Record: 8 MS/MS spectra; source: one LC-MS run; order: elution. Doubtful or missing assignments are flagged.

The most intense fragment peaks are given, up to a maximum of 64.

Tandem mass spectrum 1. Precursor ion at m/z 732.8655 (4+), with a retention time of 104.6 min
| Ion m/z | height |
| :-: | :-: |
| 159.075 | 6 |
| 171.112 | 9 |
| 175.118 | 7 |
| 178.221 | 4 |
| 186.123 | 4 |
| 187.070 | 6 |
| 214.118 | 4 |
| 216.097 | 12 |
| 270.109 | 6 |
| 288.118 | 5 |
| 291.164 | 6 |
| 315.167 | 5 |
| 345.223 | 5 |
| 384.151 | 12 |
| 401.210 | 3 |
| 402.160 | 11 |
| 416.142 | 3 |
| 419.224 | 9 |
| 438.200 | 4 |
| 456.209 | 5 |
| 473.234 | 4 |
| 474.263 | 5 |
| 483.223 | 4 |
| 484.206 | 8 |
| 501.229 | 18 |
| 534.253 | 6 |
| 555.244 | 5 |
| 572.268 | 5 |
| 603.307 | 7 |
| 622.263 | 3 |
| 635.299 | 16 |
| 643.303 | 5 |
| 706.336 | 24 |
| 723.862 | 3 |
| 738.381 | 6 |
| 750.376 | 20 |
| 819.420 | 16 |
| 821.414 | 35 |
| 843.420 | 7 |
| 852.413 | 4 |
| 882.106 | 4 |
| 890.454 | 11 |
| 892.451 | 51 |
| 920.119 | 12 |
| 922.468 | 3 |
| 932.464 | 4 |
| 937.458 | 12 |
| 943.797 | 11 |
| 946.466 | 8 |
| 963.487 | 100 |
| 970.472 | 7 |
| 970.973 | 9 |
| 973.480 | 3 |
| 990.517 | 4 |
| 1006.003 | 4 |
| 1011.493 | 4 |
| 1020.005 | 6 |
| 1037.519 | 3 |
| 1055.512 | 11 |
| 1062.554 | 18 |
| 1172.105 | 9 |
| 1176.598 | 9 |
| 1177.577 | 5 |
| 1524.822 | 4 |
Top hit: VANDN[Deamidated]APEHALRPGFLSTFALATDQGSK
How sure: low
Other possibilities: VAN[Deamidated]DNAPEHALRPGFLSTFALATDQGSK (low)
These differ only in where the modification sits.
Observed mass: 2927.433 Da
Peak identities for the first candidate:
m/z 171.112: b2
m/z 270.109: int. ATD-H2O
m/z 288.118: int. ATD
m/z 291.164: y3
m/z 401.210: y4-H2O
m/z 402.160: int. TDQG
m/z 416.142: int. ANDN[Deamidated]
m/z 419.224: y4
m/z 534.253: y5
m/z 635.299: y6
m/z 706.336: y7
m/z 819.420: y8
m/z 843.420: b16-H2O^2+
m/z 882.106: y25^3+
m/z 890.454: y9
m/z 920.119: y26^3+
m/z 937.458: b18-H2O^2+
m/z 943.797: y27^3+
m/z 946.466: b18^2+
m/z 990.517: y19^2+
m/z 1011.493: b19-NH3^2+
m/z 1020.005: b19^2+
m/z 1037.519: y10
m/z 1055.512: b20^2+
m/z 1172.105: y22^2+

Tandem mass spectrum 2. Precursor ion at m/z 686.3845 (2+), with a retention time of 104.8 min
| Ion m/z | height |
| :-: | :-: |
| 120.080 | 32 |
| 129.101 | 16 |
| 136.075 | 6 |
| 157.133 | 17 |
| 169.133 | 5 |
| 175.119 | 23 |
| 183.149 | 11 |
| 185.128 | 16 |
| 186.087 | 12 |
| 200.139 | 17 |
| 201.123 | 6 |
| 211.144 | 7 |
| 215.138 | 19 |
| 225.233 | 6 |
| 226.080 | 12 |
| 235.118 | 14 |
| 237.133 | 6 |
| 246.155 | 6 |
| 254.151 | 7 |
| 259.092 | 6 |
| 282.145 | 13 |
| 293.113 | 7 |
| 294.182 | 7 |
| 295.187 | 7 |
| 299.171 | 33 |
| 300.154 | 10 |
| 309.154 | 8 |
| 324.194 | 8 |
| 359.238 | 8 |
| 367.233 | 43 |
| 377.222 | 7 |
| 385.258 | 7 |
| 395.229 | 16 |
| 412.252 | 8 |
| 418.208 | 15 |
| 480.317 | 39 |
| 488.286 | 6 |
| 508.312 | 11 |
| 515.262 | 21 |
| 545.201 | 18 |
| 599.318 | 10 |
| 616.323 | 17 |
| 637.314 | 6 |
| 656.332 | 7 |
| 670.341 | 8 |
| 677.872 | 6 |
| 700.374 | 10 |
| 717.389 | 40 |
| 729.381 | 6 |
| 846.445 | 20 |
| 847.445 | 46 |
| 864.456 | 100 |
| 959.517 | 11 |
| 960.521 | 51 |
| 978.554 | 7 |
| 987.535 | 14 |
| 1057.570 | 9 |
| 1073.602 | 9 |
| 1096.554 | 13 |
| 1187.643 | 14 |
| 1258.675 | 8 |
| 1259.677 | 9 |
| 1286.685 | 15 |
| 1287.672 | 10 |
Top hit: no confident match
Observed mass: 1370.754 Da

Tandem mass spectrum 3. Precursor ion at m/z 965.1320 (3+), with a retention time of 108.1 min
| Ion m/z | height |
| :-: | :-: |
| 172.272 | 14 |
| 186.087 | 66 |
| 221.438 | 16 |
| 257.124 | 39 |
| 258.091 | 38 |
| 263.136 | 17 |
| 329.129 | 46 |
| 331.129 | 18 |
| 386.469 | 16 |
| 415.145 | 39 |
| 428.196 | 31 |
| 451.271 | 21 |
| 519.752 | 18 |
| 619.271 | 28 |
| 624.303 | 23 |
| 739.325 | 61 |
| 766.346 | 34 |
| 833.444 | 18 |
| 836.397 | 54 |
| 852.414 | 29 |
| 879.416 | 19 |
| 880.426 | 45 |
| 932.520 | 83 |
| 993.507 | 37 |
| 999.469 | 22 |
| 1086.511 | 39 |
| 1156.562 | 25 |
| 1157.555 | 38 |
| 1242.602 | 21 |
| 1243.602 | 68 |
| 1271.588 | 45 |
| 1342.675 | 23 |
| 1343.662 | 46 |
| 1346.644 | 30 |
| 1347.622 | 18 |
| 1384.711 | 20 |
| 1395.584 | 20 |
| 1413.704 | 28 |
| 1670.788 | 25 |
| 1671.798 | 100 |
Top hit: VHLTPVEGVPDSDYINASFIN[Deamidated]GYQEK
How sure: high
Other possibilities: none close
Elemental formula: C130H193N31O44
Calculated mass: 2892.3818 Da
Observed mass: 2892.374 Da
Peak identities:
m/z 415.145: int. PDSD
m/z 451.271: b4
m/z 624.303: y5
m/z 739.325: y6
m/z 833.444: b8
m/z 852.414: y7
m/z 932.520: b9
m/z 999.469: y8
m/z 1086.511: y9
m/z 1157.555: y10
m/z 1271.588: y11
m/z 1346.644: b13

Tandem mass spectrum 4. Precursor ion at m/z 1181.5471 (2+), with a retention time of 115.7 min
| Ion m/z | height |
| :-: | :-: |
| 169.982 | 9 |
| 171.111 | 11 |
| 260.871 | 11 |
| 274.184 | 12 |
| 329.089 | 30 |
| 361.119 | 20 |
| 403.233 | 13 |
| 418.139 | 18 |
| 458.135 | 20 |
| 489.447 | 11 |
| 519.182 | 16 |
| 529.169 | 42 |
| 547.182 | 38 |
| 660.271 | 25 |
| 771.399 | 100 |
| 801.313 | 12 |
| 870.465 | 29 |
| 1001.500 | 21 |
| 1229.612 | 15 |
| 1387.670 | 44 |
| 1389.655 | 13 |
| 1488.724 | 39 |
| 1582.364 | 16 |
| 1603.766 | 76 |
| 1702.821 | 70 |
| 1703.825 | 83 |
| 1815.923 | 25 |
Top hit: EGC[Carbamidomethyl]EAIVDTGTS[Formyl]LMVGPVDEVR
How sure: high
Other possibilities: none close
Elemental formula: C97H160N26O38S2
Calculated mass: 2361.0828 Da
Observed mass: 2361.080 Da
Peak identities:
m/z 274.184: y2
m/z 329.089: b3-H2O
m/z 361.119: int. C[Carbamidomethyl]EA
m/z 403.233: y3
m/z 418.139: int. GC[Carbamidomethyl]EA
m/z 458.135: b4-H2O
m/z 519.182: a5
m/z 529.169: b5-H2O
m/z 547.182: b5
m/z 660.271: b6
m/z 771.399: y7
m/z 870.465: y8
m/z 1001.500: y9
m/z 1229.612: y11
m/z 1387.670: y13
m/z 1488.724: y14
m/z 1603.766: y15
m/z 1702.821: y16
m/z 1703.825: y16 isotope
m/z 1815.923: y17

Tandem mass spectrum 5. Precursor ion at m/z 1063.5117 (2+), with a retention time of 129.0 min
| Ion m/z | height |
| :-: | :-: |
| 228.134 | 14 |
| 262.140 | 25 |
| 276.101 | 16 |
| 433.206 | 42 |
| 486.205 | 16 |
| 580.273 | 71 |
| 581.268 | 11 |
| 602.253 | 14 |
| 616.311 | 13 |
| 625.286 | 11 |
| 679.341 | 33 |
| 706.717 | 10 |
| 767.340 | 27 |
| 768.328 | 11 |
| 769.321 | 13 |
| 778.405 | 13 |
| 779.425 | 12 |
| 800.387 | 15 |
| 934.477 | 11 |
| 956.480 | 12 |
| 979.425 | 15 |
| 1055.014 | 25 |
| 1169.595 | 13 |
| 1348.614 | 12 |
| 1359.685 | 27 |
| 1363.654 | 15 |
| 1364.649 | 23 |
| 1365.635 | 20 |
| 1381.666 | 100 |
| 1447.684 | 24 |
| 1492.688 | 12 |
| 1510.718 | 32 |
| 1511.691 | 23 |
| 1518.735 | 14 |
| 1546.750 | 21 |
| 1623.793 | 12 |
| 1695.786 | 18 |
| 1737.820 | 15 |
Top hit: GMSLNLEPDNVGVVVFGNDK plus a sodium ion in place of a proton (+21.982 Da), site not determined
How sure: high
Other possibilities: none close
Observed mass: 2125.009 Da
Peak identities:
m/z 228.134: int. LN
m/z 262.140: y2
m/z 276.101: b3
m/z 433.206: y4
m/z 486.205: b5-NH3
m/z 580.273: y5
m/z 616.311: b6
m/z 679.341: y6
m/z 767.340: b7
m/z 778.405: y7
m/z 979.425: b9
m/z 1055.014: p-NH3^2+
m/z 1348.614: b13
m/z 1359.685: y13
m/z 1447.684: b14
m/z 1492.688: y14-H2O
m/z 1510.718: y14
m/z 1546.750: b15
m/z 1623.793: y15
m/z 1737.820: y16

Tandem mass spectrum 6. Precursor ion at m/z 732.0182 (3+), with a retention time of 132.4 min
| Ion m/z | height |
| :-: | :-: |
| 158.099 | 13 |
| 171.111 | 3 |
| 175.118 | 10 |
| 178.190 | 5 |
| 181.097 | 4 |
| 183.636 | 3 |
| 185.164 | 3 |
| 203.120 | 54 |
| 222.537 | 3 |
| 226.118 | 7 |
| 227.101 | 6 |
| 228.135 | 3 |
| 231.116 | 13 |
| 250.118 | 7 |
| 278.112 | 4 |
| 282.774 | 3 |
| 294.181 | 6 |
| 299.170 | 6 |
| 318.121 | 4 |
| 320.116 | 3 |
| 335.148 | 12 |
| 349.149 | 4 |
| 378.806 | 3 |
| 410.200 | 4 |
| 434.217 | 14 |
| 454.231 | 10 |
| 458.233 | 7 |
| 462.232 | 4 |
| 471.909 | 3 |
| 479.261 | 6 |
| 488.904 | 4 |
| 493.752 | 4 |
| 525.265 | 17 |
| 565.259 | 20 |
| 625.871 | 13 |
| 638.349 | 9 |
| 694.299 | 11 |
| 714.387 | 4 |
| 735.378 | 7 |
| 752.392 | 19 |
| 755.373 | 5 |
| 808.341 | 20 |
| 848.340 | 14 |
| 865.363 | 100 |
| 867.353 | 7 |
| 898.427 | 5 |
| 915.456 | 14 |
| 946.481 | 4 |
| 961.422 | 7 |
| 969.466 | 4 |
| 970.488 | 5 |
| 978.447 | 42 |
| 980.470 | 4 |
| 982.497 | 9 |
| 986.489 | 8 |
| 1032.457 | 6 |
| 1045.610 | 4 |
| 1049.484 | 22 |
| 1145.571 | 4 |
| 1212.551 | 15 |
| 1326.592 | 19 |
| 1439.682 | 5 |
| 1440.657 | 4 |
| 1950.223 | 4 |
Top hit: MVPT[Formyl]INAINYALGNEMVC[Carbamidomethyl]R
How sure: moderate
Other possibilities: none close
Observed mass: 2193.033 Da
Peak identities:
m/z 171.111: int. LG
m/z 175.118: y1
m/z 203.120: a2
m/z 227.101: int. PT[Formyl]
m/z 228.135: int. IN
m/z 231.116: b2
m/z 250.118: int. NY-CO
m/z 278.112: int. NY
m/z 299.170: int. INA
m/z 318.121: y2-NH3
m/z 335.148: y2
m/z 349.149: int. NYA
m/z 434.217: y3
m/z 454.231: int. PT[Formyl]IN
m/z 462.232: int. AINY
m/z 525.265: int. PT[Formyl]INA
m/z 565.259: y4
m/z 638.349: int. PT[Formyl]INAI
m/z 694.299: y5
m/z 755.373: b7
m/z 808.341: y6
m/z 848.340: y7-NH3
m/z 865.363: y7
m/z 961.422: y8-NH3
m/z 978.447: y8
m/z 982.497: b9
m/z 1032.457: y9-NH3
m/z 1049.484: y9
m/z 1145.571: b10
m/z 1212.551: y10
m/z 1326.592: y11
m/z 1439.682: y12

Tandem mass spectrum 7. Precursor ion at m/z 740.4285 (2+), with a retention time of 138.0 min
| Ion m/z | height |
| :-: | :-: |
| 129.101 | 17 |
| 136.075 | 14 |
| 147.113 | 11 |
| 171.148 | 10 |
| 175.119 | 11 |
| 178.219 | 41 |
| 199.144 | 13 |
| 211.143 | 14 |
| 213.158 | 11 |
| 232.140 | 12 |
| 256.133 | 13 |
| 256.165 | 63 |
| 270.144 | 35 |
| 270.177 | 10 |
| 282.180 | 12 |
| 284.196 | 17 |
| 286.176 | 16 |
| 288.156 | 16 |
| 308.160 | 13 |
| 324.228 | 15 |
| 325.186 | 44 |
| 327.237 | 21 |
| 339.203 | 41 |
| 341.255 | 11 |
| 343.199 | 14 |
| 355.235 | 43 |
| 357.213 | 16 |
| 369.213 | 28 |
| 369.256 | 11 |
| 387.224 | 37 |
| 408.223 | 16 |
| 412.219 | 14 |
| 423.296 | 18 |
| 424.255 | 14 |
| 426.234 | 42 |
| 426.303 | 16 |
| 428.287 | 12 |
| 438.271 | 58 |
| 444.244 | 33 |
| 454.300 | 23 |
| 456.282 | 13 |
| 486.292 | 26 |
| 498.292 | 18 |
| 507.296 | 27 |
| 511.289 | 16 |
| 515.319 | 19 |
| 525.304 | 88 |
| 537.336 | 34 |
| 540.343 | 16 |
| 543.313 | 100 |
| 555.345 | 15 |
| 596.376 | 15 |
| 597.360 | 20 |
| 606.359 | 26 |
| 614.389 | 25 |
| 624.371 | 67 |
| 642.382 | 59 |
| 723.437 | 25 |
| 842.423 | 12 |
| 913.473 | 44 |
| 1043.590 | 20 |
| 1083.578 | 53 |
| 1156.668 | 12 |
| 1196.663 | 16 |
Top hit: LGLLGLAN[Ammonia-loss]SLAIEGR
How sure: very low
Other possibilities: none close
Observed mass: 1478.842 Da
Peak identities:
m/z 175.119: y1
m/z 232.140: y2
m/z 284.196: b3
m/z 454.300: b5
m/z 913.473: y9
m/z 1083.578: y11
m/z 1196.663: y12

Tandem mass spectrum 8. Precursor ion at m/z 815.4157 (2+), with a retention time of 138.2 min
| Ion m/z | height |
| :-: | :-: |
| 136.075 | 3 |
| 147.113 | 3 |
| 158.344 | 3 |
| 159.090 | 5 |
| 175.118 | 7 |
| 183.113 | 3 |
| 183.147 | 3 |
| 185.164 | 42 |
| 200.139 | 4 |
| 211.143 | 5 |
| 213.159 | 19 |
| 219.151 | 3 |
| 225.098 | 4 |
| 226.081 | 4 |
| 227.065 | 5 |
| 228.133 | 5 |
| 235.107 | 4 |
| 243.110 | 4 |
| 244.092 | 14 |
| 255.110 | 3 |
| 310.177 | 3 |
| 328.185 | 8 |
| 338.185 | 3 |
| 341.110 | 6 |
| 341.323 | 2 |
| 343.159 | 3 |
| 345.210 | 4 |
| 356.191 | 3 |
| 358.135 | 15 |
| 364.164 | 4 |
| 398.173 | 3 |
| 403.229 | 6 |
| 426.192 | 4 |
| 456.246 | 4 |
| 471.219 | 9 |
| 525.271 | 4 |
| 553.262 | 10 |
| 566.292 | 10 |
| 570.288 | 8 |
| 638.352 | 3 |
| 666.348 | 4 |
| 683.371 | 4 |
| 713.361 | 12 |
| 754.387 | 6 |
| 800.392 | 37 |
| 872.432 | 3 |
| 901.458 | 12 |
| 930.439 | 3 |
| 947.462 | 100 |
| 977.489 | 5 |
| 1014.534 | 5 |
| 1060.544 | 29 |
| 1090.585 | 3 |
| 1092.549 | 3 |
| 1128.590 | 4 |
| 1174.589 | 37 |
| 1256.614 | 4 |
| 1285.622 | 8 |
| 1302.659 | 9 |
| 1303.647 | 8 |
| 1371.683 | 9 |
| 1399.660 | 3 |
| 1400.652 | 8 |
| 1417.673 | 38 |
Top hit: LVDQNIFSFYLS[Formyl]R
How sure: high
Other possibilities: none close
Elemental formula: C76H112N18O22
Calculated mass: 1628.8199 Da
Observed mass: 1628.817 Da
Peak identities:
m/z 136.075: immonium Y
m/z 175.118: y1
m/z 185.164: a2
m/z 200.139: int. NI-CO
m/z 213.159: b2
m/z 228.133: int. NI
m/z 235.107: int. FS
m/z 243.110: int. QN
m/z 244.092: int. DQ
m/z 310.177: b3-H2O
m/z 328.185: b3
m/z 343.159: int. VDQ
m/z 356.191: int. QNI
m/z 358.135: int. DQN
m/z 398.173: int. SFY
m/z 403.229: y3
m/z 456.246: b4
m/z 471.219: int. DQNI
m/z 553.262: b5-NH3
m/z 566.292: y4
m/z 570.288: b5
m/z 666.348: b6-NH3
m/z 683.371: b6
m/z 713.361: y5
m/z 800.392: y6
m/z 930.439: y7-NH3
m/z 947.462: y7
m/z 1060.544: y8
m/z 1174.589: y9
m/z 1285.622: y10-NH3
m/z 1399.660: y11-H2O
m/z 1400.652: y11-NH3
m/z 1417.673: y11

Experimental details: The sample originates from Homo sapiens. Label-free quantitative proteomics of organelle (mitochondria)-enriched fractions of retinal pigment epithelium from human donor eyes, comparing donors without AMD (Minnesota Grading System stage 1) with donors with early AMD (stage 2). The aim is to find dysregulation of the RPE mitochondrial proteome during the transition from healthy aging to early AMD. The sample: material: retinal pigment epithelium, organelle-enriched fraction; clinical group: early AMD (Minnesota Grading System stage 2). The proteins had been digested by trypsin. Spectra from Orbitrap Fusion Lumos.